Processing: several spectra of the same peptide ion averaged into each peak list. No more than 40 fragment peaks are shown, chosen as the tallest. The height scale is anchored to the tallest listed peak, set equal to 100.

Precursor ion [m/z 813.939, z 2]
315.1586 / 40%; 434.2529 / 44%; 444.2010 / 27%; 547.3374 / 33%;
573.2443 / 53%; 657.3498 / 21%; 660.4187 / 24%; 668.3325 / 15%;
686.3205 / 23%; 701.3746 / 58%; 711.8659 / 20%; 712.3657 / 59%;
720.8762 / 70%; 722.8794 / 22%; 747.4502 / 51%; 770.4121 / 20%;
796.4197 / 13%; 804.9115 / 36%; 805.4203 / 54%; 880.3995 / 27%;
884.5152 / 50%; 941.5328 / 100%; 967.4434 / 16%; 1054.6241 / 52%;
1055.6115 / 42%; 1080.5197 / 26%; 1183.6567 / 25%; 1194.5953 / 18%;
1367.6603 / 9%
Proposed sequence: SVQEELGHSLLSSIK - 0.99
Molecular formula: C70H119N19O25
Matched intensity: 87%
Bonds covered: 12 of 14
Peak annotations:
b3+	315.1586
y4+	434.2529
b4+	444.2010
y5+	547.3374
b5+	573.2443
y6+	660.4187
b6-H2O+	668.3325
b6+	686.3205
y13-H2O++	711.8659
y13-NH3++	712.3657
y13++	720.8762
y7+	747.4502
y14++	770.4121
parent-H2O++	804.9115
parent-NH3++	805.4203
b8+	880.3995
y8+	884.5152
y9+	941.5328
b9+	967.4434
y10+	1054.6241
y10+ iso1	1055.6115
b10+	1080.5197
y11+	1183.6567
b13+	1367.6603

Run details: Sample source (organism): Zea mays. The data were collected using CID fragmentation.